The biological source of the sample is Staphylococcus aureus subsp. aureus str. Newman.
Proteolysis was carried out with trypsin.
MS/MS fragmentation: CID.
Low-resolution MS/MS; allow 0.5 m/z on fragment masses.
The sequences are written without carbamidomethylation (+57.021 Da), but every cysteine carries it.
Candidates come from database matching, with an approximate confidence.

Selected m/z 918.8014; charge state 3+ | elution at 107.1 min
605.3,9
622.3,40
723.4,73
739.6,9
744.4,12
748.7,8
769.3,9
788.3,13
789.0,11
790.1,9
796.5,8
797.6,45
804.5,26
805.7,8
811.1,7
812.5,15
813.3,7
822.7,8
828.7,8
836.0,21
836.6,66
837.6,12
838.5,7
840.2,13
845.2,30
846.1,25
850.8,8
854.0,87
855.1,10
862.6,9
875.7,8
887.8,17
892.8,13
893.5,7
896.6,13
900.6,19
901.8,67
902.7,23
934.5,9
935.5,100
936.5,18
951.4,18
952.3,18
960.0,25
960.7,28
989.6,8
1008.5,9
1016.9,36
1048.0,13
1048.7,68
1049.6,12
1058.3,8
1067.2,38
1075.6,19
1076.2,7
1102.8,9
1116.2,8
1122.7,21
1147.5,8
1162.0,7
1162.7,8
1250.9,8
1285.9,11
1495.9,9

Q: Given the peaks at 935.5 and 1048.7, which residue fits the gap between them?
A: The separation is 113.2, consistent with leucine or isoleucine (L/I) at residue mass 113.1.

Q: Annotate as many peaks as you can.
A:
  605.3 b5 or y4-NH3
  622.3 y4
  723.4 y5
  797.6 b14²⁺
  836.6 y6
  837.6 y6+i
  845.2 b15-H2O²⁺
  854.0 b15²⁺
  893.5 b8-NH3
  901.8 b16-H2O²⁺
  935.5 y7
  936.5 y7+i
  960.0 b17²⁺
  1016.9 b18²⁺
  1048.7 y8
  1049.6 y8+i
  1058.3 b19-H2O²⁺
  1067.2 b19²⁺
  1075.6 y18²⁺
  1122.7 b10
  1147.5 b20²⁺
  1250.9 b11
  1285.9 b22²⁺

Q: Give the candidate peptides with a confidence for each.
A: {"AELYQPAHLVQNNDIIVITCNYR[Label:13C(6)15N(4)]": "high"}

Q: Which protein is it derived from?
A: Carboxylic ester hydrolase (NWMN_2350, A0A0H3KAD5), residues 115 to 137.